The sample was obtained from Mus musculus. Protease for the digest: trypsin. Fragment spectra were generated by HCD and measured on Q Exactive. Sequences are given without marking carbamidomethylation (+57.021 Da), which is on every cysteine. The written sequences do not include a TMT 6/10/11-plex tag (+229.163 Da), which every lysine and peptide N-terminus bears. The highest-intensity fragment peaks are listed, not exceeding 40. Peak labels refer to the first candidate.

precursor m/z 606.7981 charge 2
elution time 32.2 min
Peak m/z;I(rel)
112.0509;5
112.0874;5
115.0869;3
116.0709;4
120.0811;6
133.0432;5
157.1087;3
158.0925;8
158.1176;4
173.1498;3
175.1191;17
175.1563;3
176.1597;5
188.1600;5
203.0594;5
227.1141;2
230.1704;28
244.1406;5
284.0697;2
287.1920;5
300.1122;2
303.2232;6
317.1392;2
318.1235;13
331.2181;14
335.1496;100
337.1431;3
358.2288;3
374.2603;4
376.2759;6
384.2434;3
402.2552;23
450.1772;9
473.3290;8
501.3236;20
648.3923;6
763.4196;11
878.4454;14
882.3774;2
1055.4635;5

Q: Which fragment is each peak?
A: imm. R-NH3 (112.0874), imm. F (120.0811), imm. C(cam) (133.0432), y1-H2O+ (157.1087), y1-NH3+ (158.0925), y1+ (175.1191), intact tag (230.1704), a1+ (303.2232), y2-H2O+ (317.1392), y2-NH3+ (318.1235), b1+ (331.2181), y2+ (335.1496), a2+ (374.2603), b2-H2O+ (384.2434), b2+ (402.2552), y3+ (450.1772), a3+ (473.3290), b3+ (501.3236), b4+ (648.3923), b5+ (763.4196), b6+ (878.4454), y7+ (882.3774)

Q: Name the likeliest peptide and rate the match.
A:
1. TAVFDDCR (99%)

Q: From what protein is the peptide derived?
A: Syntaxin-binding protein 3 (Stxbp3, Q60770), residues 20 to 27.